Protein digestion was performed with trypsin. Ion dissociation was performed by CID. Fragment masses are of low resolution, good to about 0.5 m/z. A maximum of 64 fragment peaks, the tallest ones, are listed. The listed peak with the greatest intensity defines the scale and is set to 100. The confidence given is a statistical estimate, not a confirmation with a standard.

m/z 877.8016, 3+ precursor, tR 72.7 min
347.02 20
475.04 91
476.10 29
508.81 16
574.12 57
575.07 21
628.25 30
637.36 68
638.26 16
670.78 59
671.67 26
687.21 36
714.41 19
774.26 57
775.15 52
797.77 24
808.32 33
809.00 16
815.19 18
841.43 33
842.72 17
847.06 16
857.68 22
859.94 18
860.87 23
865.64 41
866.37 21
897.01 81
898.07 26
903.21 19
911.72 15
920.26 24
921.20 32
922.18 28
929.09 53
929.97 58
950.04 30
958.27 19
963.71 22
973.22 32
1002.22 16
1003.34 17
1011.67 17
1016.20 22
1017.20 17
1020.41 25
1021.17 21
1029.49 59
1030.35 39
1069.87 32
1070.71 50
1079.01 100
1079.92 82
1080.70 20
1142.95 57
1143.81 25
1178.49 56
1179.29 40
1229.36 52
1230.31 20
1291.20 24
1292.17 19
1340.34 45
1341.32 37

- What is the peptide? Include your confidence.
  - RYNSPVWISTSPIQDISLVQATR [confident, 99%]

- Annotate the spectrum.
  347.02 = y3, 475.04 = y4, 476.10 = y4 isotope, 508.81 = b8++, 574.12 = y5, 575.07 = y5 isotope, 670.78 = y12++, 687.21 = y6, 714.41 = y13++, 774.26 = y7, 808.32 = y15++, 815.19 = b14++, 903.21 = b7, 920.26 = b16-H2O++, 958.27 = y17++, 973.22 = b17++, 1020.41 = b18-H2O++, 1029.49 = b18++, 1079.01 = b19++, 1142.95 = b20++, 1178.49 = b21++

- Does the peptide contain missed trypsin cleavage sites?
  Number missed: 1, directly after R1.

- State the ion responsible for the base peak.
  mz=1079.01; ion=b19++; description=the first 19 residues (RYNSPVWISTSPIQDISLV), charge 2+

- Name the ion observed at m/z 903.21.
  m/z 903.21 = b7; the first 7 residues (RYNSPVW), charge 1+.